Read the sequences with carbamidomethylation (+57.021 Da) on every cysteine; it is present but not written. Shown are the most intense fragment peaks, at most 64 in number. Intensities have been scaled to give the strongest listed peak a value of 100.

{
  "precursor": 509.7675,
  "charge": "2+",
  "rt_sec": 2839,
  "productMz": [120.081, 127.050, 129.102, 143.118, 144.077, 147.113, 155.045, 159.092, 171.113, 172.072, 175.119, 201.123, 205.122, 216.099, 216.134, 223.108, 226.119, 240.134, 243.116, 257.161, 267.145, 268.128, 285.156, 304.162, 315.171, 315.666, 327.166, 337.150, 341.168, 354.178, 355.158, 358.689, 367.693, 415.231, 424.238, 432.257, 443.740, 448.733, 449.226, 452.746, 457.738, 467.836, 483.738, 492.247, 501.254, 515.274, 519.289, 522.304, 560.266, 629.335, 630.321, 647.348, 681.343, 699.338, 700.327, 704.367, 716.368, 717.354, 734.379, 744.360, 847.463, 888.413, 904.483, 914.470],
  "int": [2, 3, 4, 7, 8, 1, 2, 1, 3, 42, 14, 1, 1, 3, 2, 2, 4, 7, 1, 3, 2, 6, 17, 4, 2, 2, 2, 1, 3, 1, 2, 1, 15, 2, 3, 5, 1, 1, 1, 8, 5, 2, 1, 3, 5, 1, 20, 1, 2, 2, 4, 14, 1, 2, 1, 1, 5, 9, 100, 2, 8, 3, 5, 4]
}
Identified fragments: int GI-CO (143.118), a2 (144.077), b2-NH3 (155.045), int GI (171.113), b2 (172.072), y1 (175.119), int IS (201.123), int SQ (216.099), int SK (216.134), a3 (257.161), b3-H2O (267.145), b3-NH3 (268.128), b3 (285.156), y2 (304.162), y5-H2O++ (315.171), y5-NH3++ (315.666), b4-H2O (354.178), b4-NH3 (355.158), y6-H2O++ (358.689), y6++ (367.693), y3-NH3 (415.231), y7++ (424.238), y3 (432.257), y8-H2O++ (443.740), y8++ (452.746), prec-NH3++ (501.254), y4 (519.289), y5-H2O (629.335), y5-NH3 (630.321), y5 (647.348), y6-H2O (716.368), y6-NH3 (717.354), y6 (734.379), y7 (847.463), y8 (904.483)
Possible identities:
1. NGISQSKER (prob. 99%)
Modifications: none | Measured neutral mass: 1017.520 Da

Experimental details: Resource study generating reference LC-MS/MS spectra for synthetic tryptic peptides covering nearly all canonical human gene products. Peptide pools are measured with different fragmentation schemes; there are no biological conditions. Fragmentation mode: HCD. Source: synthetic peptides.